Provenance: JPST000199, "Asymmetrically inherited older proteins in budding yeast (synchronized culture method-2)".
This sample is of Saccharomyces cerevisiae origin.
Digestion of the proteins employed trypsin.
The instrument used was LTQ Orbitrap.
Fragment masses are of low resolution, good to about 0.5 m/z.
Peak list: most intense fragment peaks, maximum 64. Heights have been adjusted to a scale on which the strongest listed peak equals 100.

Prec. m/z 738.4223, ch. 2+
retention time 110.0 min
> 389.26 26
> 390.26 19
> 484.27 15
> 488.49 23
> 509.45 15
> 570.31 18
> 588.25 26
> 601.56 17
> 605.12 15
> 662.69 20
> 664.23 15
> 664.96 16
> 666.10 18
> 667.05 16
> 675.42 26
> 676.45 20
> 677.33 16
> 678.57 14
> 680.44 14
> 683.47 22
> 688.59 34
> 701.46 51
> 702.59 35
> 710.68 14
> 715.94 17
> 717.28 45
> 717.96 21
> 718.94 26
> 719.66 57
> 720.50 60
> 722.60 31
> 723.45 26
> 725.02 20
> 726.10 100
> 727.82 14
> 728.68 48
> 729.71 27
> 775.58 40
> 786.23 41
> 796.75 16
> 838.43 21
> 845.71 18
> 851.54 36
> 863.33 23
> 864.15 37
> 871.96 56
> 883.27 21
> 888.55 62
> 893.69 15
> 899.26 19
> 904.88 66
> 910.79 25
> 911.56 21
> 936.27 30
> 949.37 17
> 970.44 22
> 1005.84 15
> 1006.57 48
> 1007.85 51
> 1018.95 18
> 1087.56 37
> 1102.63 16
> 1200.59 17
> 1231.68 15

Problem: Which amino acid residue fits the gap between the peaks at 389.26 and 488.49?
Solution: Taking the difference yields 99.23, in agreement with valine (V), residue mass 99.07.

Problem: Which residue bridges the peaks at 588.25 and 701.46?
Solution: gap=113.21; residue=leucine or isoleucine (L/I); residue mass=113.08

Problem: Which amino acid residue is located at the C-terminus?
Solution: Lysine, i.e. K.

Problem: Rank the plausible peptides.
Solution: MIETLLSSLVIEK (high, 99%)

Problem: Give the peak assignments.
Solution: 389.26 y3, 488.49 y4, 601.56 y5, 688.59 y6, 775.58 y7, 888.55 y8, 1102.63 y10, 1231.68 y11, 588.25 b5, 701.46 b6, 1087.56 b10, 1200.59 b11, 570.31 b5-H2O, 683.47 b6-H2O

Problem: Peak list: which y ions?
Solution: y3, y4, y5, y6, y7, y8, y10 and y11.